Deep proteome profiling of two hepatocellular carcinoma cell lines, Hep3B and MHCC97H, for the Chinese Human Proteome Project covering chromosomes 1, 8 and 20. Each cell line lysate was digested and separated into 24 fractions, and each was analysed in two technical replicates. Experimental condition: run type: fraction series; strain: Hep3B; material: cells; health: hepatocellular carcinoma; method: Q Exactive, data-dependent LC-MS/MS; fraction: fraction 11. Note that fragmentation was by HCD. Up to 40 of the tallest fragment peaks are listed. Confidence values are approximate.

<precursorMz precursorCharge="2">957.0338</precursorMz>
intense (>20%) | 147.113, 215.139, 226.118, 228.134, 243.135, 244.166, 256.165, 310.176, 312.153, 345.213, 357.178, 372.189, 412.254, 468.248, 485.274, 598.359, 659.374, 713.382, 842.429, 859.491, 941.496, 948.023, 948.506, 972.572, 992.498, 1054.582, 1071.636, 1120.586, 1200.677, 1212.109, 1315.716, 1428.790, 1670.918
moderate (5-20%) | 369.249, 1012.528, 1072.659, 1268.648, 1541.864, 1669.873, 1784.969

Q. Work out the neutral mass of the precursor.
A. Multiplying (m/z − 1.00728) by 2 gives a neutral mass of 1912.053 Da.

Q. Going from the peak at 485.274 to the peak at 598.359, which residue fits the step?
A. Gap 113.085: leucine or isoleucine (L/I), residue mass 113.084.

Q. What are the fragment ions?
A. 244.166: y2; 1428.790: y13; 1315.716: y12; 859.491: y8; 972.572: y9; 345.213: y3; 1200.677: y11; 1071.636: y10; 713.382: b6; 215.139: int. EI-CO; 941.496: b8; 147.113: y1; 1054.582: b9; 659.374: y6; 948.023: precursor-H2O++; 1670.918: y15; 842.429: b7; 226.118: b2-NH3; 357.178: int. NEI; 598.359: b5; 485.274: b4; 468.248: b4-NH3; 372.189: b3; 228.134: int. QV; 243.135: int. EI; 1541.864: y14; 1784.969: y16

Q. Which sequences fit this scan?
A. {"KNEILDEVISLSQVTPK": "99%"}

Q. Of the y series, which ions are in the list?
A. y1, y2, y3, y6, y8, y9, y10, y11, y12, y13, y14, y15 and y16.

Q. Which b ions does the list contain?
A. b3, b4, b5, b6, b7, b8 and b9.

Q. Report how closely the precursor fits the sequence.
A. The m/z calculates to 957.0331, so the error is +0.7 ppm.

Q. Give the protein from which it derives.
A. Dynamin-like GTPase OPA1, mitochondrial (OPA1, O60313), residues 598 to 614.